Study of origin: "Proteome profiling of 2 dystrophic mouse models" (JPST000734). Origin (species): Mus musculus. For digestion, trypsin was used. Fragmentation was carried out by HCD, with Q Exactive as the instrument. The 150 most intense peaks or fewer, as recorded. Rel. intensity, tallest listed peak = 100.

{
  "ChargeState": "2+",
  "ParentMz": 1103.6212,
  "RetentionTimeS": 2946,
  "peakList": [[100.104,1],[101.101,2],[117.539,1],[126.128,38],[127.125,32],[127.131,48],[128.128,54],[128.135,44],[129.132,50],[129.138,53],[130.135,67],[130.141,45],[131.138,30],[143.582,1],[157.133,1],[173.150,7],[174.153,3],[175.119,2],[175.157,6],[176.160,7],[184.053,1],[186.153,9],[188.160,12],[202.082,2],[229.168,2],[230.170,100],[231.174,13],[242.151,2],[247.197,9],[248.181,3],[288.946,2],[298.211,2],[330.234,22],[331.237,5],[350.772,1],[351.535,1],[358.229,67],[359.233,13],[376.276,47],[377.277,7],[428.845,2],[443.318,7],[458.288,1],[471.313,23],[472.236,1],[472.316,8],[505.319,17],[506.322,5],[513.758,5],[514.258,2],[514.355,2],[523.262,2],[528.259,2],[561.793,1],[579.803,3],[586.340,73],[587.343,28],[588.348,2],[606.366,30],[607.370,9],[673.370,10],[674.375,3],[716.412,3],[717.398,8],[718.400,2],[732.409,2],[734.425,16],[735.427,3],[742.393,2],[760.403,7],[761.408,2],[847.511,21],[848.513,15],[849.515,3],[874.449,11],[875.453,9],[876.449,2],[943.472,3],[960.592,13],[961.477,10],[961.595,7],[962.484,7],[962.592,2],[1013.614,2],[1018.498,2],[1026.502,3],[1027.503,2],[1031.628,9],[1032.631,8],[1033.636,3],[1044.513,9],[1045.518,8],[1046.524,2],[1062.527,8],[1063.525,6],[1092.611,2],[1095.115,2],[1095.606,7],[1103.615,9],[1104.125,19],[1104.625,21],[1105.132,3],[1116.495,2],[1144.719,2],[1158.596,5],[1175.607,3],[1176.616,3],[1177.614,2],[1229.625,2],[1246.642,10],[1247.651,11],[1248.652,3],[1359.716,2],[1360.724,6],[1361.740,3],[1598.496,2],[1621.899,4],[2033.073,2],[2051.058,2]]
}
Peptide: (+229.16)-QLDSSNSTIAILQTEK(+229.16)
Conf.: firm
PTMs: a TMT 6/10/11-plex tag on the N-terminus and a TMT 6/10/11-plex tag on K16; Monoisotopic mass: 2205.2258 Da; Share of listed intensity explained: 91%; Bonds covered: 15 of 15; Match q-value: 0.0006; From protein: General vesicular transport factor p115 (Uso1, Q9Z1Z0); Position in protein: 877-892; Species: Mus musculus; Precursor neutral mass: 2205.228 Da
Annotated peaks: 126.128 = reporter; 127.125 = reporter; 127.131 = reporter; 128.128 = reporter; 128.135 = reporter; 129.132 = reporter; 129.138 = reporter; 130.135 = reporter; 130.141 = reporter; 131.138 = reporter; 202.082 = internal SN; 230.170 = whole tag; 231.174 = whole tag M+1; 242.151 = internal LQ; 298.211 = internal IAI; 330.234 = a1; 331.237 = a1 M+1; 358.229 = b1; 359.233 = b1 M+1; 376.276 = y1; 377.277 = y1 M+1; 443.318 = a2; 471.313 = b2; 472.316 = b2 M+1; 505.319 = y2; 506.322 = y2 M+1; 586.340 = b3; 587.343 = b3 M+1; 588.348 = b3 M+2; 606.366 = y3; 607.370 = y3 M+1; 673.370 = b4; 674.375 = b4 M+1; 716.412 = y4-H2O; 717.398 = y4-NH3; 718.400 = y4-NH3 M+1; 732.409 = a5; 734.425 = y4; 735.427 = y4 M+1; 742.393 = b5-H2O; 760.403 = b5; 761.408 = b5 M+1; 847.511 = y5; 848.513 = y5 M+1; 849.515 = y5 M+2; 874.449 = b6; 875.453 = b6 M+1; 876.449 = b6 M+2; 943.472 = b7-H2O; 960.592 = y6; 961.477 = b7; 961.595 = y6 M+1; 962.484 = b7 M+1; 962.592 = y6 M+2; 1013.614 = y7-H2O; 1031.628 = y7; 1032.631 = y7 M+1; 1033.636 = y7 M+2; 1044.513 = b8-H2O; 1045.518 = b8-H2O M+1; 1046.524 = b8-H2O M+2; 1062.527 = b8; 1063.525 = b8 M+1; 1095.115 = p-NH3 2+; 1103.615 = p 2+; 1104.125 = p 2+ M+1; 1104.625 = p 2+ M+2; 1105.132 = p 2+ M+3; 1144.719 = y8; 1158.596 = b9-NH3; 1175.607 = b9; 1176.616 = b9 M+1; 1177.614 = b9 M+2; 1229.625 = b10-NH3; 1246.642 = b10; 1247.651 = b10 M+1; 1248.652 = b10 M+2; 1359.716 = b11